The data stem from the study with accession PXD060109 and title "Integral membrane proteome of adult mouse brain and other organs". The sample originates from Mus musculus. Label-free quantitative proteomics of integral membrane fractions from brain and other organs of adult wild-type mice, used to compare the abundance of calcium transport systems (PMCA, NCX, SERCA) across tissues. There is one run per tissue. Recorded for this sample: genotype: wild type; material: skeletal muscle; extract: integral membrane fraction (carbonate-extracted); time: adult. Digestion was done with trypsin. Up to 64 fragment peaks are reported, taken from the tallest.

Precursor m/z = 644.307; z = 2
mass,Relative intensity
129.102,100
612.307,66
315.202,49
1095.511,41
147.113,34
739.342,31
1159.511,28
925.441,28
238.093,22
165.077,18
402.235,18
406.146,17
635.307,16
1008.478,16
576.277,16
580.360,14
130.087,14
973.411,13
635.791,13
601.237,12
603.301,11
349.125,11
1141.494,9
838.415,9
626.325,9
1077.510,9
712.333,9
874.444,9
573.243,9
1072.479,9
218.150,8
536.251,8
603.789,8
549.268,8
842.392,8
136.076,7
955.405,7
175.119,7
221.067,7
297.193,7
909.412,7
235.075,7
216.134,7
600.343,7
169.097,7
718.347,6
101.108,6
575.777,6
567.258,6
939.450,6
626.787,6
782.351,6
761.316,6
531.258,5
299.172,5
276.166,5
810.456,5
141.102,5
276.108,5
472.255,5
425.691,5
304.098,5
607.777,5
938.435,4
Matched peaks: 147.113 -> y1, 218.150 -> y2, 315.202 -> y3, 402.235 -> y4, 576.277 -> y5, 739.342 -> y6, 838.415 -> y7, 925.441 -> y8, 1072.479 -> y9, 1159.511 -> y10, 216.134 -> b2, 549.268 -> b5, 712.333 -> b6, 973.411 -> b8, 1141.494 -> b10, 129.102 -> y1-H2O, 130.087 -> y1-NH3, 297.193 -> y3-H2O, 1008.478 -> y9-CH4SO, 1095.511 -> y10-CH4SO, 299.172 -> b3-CH4SO, 531.258 -> b5-H2O, 909.412 -> b8-CH4SO, 955.405 -> b8-H2O, 101.108 -> a1, 612.307 -> precursor-CH4SO²⁺, 635.307 -> precursor-H2O²⁺, 635.791 -> precursor-NH3²⁺, 136.076 -> Imm-Y
Peptide matches:
#1 KSM(+15.99)SVYC(+71.04)SPAK [90%]
PTMs: oxidation on M3 and propionamide on C7
Chemical formula: C54H90N14O18S2
Calculated mass: 1286.5999 Da
Bonds covered: 10 of 10
Protein match: Sarcoplasmic/endoplasmic reticulum calcium ATPase 1 (Atp2a1, Q8R429)
Protein positions: 492-502
Protein's organism: Mus musculus
Order not fixed by the main ion series: none